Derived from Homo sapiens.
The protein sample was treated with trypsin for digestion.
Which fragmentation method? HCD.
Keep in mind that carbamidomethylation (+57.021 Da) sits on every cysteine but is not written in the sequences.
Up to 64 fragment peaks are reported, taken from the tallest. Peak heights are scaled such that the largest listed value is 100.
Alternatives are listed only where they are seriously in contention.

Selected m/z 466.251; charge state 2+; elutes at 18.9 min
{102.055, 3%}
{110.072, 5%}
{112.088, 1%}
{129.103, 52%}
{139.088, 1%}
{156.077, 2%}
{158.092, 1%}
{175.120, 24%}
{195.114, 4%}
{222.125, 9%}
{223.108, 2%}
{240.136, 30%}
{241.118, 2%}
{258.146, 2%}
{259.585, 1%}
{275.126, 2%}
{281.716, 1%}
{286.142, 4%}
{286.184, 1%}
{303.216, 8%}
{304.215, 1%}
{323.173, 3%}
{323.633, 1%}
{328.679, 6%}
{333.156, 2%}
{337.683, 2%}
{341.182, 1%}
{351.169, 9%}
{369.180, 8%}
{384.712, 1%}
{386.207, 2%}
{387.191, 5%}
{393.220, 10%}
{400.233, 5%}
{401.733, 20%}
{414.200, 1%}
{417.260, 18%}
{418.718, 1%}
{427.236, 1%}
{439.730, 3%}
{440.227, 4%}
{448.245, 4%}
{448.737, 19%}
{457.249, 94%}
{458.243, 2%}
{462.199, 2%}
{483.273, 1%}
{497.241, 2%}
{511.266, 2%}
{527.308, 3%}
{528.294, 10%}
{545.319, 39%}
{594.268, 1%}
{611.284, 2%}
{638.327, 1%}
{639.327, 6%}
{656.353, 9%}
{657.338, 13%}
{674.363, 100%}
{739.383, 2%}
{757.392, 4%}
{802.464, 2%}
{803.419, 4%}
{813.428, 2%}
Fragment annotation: y1 (175.12); y2 (303.22); y3 (417.26); y4 (545.32); y5 (674.36); y5^2 (337.68); y6 (802.46); y6^2 (401.73); b2 (258.15); b3 (387.19); b6 (757.39); y1-NH3 (158.09); y3-NH3 (400.23); y4-H2O (527.31); y4-NH3 (528.29); y5-H2O (656.35); y5-NH3 (657.34); y5-H2O^2 (328.68); y6-NH3^2 (393.22); b2-H2O (240.14); b2-NH3 (241.12); b3-H2O (369.18); b4-H2O (497.24); b5-H2O (611.28); b6-H2O (739.38); a1 (102.06); precursor-H2O^2 (457.25); int KEQ (386.21); immonium R-NH3 (112.09)
Peptide candidates: {"EKEQNKR": "confident"}
Mods: none
Elemental formula: C37H66N14O14
Calculated monoisotopic mass: 930.4883 Da
Intensity explained: 73%
Precursor neutral mass: 930.487 Da
Order taken from the database: none